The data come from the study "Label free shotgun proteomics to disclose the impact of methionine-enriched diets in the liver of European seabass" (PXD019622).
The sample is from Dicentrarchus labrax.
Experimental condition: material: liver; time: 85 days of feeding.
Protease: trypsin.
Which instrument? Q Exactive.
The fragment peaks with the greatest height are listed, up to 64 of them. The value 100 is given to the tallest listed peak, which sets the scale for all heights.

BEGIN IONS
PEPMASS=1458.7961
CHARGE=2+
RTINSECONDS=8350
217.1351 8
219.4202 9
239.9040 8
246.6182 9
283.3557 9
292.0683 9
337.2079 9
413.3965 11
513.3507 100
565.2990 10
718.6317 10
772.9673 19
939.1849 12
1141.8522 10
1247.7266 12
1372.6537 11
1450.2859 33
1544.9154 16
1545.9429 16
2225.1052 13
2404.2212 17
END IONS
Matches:
#1 EGNASGTTLLEALDAILPPARPTDKPLR - about even, 60%
#2 other - about even, 40%
Neutral mass: 2915.578 Da
Explained peaks:
513.3507: y4+
772.9673: y14++
1247.7266: y11+
1372.6537: b14+
1450.2859: prec-NH3++
1544.9154: y14+
2404.2212: b24+